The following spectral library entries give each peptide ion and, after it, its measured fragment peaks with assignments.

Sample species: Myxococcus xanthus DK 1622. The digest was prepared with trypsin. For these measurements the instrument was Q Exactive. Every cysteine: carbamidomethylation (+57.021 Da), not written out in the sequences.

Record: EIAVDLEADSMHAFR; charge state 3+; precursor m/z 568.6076
120.081	47	imm F
129.066	15	?
129.102	16	?
130.065	11	?
132.081	11	?
136.076	15	?
143.118	37	int. AV-CO
159.092	7	?
171.113	22	int. AV
173.092	7	?
175.119	34	y1+
183.149	7	?
187.087	8	?
197.129	38	?
201.123	65	int. DL-CO
207.113	7	?
215.103	7	int. VD
215.139	100	a2+
216.114	16	?
225.124	12	b2-H2O+
229.118	34	int. DL
235.107	10	?
243.134	30	b2+
244.109	19	?
286.139	34	int. AVD
296.160	16	b3-H2O+
312.165	6	?
313.127	7	?
314.171	10	b3+
322.188	11	y2+
329.192	6	?
358.160	14	int. DLE
367.235	9	?
377.198	10	?
393.225	20	y3+
429.194	7	int. DLEA
432.196	7	y7++
467.714	14	y8++
523.229	15	y9-H2O++
524.266	24	?
527.293	59	?
530.283	22	y4+
532.233	16	y9++
539.295	13	?
588.778	10	y10++
639.291	34	?
646.288	18	y11++
658.334	18	?
661.322	10	y5+
725.358	35	?
748.355	29	y6+
752.377	19	b7-H2O+
796.433	11	?
805.402	11	?
824.424	15	?
863.385	36	y7+
864.378	13	?
881.418	25	?
892.436	23	?
934.419	51	y8+
953.468	18	?
1045.450	6	y9-H2O+
1063.463	35	y9+
1291.567	9	y11+
Assignment confidence: almost certain